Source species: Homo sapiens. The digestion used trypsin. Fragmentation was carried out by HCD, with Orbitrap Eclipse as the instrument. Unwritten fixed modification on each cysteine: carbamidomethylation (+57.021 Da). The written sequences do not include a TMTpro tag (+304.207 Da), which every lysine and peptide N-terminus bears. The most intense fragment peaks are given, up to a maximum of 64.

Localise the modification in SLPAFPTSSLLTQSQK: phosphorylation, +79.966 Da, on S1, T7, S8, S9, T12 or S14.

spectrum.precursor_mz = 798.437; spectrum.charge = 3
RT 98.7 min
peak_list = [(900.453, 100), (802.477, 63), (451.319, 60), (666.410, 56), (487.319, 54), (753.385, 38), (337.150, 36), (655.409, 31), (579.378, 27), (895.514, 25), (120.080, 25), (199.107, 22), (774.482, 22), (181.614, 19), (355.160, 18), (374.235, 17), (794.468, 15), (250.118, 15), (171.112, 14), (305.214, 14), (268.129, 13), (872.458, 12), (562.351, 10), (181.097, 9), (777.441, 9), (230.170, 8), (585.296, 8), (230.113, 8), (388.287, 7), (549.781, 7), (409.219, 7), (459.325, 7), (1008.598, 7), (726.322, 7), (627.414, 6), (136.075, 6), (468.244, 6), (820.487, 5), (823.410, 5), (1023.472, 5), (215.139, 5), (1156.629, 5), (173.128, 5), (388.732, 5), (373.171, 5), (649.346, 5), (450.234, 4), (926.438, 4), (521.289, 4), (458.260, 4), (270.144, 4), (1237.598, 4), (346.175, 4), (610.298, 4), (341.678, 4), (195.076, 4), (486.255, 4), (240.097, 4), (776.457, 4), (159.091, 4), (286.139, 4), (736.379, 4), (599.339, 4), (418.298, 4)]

A fit to b2 at 585.296, b4 at 753.385 and b5 at 900.453 is obtained with S1 and not with T7. ion(s): b2 at 585.296, b4 at 753.385 and b5 at 900.453 | fits: S1 | does not fit: S8. b2 at 585.296, b4 at 753.385 and b5 at 900.453 can be explained by S1 but not by S9. S[+79.9663]LPAFPTSSLLTQSQK, modified at S1.

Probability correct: 99%
Marked peaks: 900.45: b5, 802.48: b5-H3PO4, 451.32: y1, 666.41: y3, 487.32: b2-H3PO4, 753.39: b4, 655.41: b4-H3PO4, 579.38: y2, 895.51: y5, 120.08: Imm-F, 199.11: int. PT, 794.47: y4, 171.11: int. PT-CO, 305.21: whole tag, 268.13: int. PTS-H2O, 872.46: a5, 562.35: y2-NH3, 181.10: int. PT-H2O, 777.44: y4-NH3, 585.30: b2, 230.11: int. TQ, 1008.60: y6, 215.14: int. LT, 388.73: y4-H2O 2+, 373.17: int. PTSS, 346.18: int. FPT, 486.26: int. PTSSL, 776.46: y4-H2O, 286.14: int. PTS, 599.34: int. PTSSLL